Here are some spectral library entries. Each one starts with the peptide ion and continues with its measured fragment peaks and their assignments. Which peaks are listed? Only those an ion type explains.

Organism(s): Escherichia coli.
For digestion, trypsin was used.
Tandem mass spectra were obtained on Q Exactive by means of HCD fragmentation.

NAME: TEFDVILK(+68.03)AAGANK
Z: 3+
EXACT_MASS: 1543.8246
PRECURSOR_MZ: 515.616
m/z (Th) | Abund [%] | ion
:-: | :-: | :-:
102.0554 | 6.3 | imm(E)
120.0810 | 26.6 | imm(F)
129.0661 | 7.4 | int(AG)
129.1025 | 36.8 | y1-H2O
130.0868 | 10.8 | y1-NH3
147.1128 | 20.4 | y1
200.1030 | 12.4 | int(AAG)
203.1027 | 55.3 | a2
213.0872 | 6.5 | b2-H2O
215.1029 | 5.7 | int(DV)
231.0973 | 56.1 | b2
240.1713 | 8.6 | int(K(+68.03)A-CO)
243.1451 | 6.8 | y2-H2O
244.1291 | 15.0 | y2-NH3
261.1556 | 33.8 | y2
263.1026 | 17.9 | int(FD)
268.1668 | 10.9 | int(K(+68.03)A)
271.1402 | 7.2 | int(AAGA)
310.2120 | 11.3 | int(LK(+68.03))
328.1872 | 7.0 | int(DVI)
332.1938 | 10.6 | y3
339.2024 | 8.3 | int(K(+68.03)AA)
362.1710 | 19.9 | int(FDV)
364.2099 | 8.9 | y7++
389.2142 | 40.8 | y4
443.2268 | 5.4 | y5-NH3
460.2520 | 61.3 | y5
475.1824 | 9.4 | b4-H2O
493.1936 | 29.0 | b4
531.2890 | 100.0 | y6
564.2695 | 12.0 | a5
574.2503 | 17.4 | b5-H2O
592.2626 | 26.8 | b5
687.3382 | 10.1 | b6-H2O
705.3462 | 18.9 | b6
727.4101 | 46.3 | y7
818.4285 | 5.7 | b7
840.4926 | 27.0 | y8
How sure: 0.99

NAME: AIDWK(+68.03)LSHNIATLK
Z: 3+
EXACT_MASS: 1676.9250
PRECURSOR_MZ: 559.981
m/z (Th) | Abund [%] | ion
:-: | :-: | :-:
110.0716 | 4.0 | imm(H)
129.1023 | 18.6 | y1-H2O
130.0865 | 15.9 | y1-NH3
147.1130 | 23.0 | y1
155.0821 | 3.5 | int(AT-H2O)
157.1337 | 100.0 | a2
159.0918 | 11.4 | imm(W)
173.0922 | 13.2 | int(AT)
173.1282 | 6.4 | int(LS-CO)
185.1287 | 20.9 | b2
201.1237 | 4.6 | int(LS)
260.1969 | 8.9 | y2
274.1188 | 11.9 | int(DW-CO)
300.1555 | 5.7 | b3
302.1145 | 5.5 | int(DW)
361.2458 | 6.9 | y3
432.2820 | 5.7 | y4
442.2565 | 2.9 | y8++
452.2249 | 5.2 | int(LSHN)
498.2350 | 17.4 | int(DWK(+68.03))
596.8562 | 11.2 | y10++
659.4075 | 3.8 | y6
689.8971 | 7.6 | y11++
738.3994 | 4.6 | y12-H2O++
747.4100 | 12.0 | y12++
796.4611 | 5.5 | y7
883.4972 | 14.1 | y8
996.5848 | 15.4 | y9
1133.5769 | 3.1 | b9
1192.6951 | 3.9 | y10
How sure: 0.99